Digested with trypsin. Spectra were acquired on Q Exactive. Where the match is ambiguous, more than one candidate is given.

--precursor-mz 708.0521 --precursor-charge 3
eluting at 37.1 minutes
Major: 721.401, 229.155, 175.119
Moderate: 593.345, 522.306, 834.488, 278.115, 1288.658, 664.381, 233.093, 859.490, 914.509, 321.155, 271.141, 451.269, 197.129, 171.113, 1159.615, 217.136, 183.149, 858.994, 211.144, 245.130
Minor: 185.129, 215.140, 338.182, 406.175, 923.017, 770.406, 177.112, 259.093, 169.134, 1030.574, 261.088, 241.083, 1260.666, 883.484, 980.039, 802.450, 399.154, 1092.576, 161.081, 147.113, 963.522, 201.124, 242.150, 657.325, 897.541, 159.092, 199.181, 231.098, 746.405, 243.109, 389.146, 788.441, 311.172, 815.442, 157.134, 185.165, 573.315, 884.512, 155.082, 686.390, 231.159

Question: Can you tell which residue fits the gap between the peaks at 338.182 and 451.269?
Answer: Gap 113.087: leucine or isoleucine (L/I), residue mass 113.084.

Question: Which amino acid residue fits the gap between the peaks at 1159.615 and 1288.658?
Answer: The match is glutamate (E): gap 129.043, residue mass 129.043.

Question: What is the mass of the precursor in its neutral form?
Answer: M = (m/z − 1.00728) × 3 = 2121.134 Da.

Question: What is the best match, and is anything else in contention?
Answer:
  YNQLLRIEEELGAAAIYR (confidence 0.99)

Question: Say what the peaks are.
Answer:
y7	721.401
y1	175.119
y5	593.345
y4	522.306
y8	834.488
b2	278.115
b10	1288.658
y6	664.381
y15(2+) isotope	859.490
y16-17(2+)	914.509
y2-17	321.155
int GAAA	271.141
y3	451.269
int LG	171.113
b9	1159.615
y15(2+)	858.994
int AI	185.129
y2	338.182
b3	406.175
y16(2+)	923.017
int EE	259.093
b8	1030.574
b2-17	261.088
int EE-18	241.083
a10	1260.666
y17(2+)	980.039
y14(2+)	802.450
y10	1092.576
y2-17(2+)	161.081
y9	963.522
int QL	242.150
int EE-28	231.098
int NQ	243.109
b3-17	389.146
b6	788.441
int AI-28	157.134
b7-17	884.512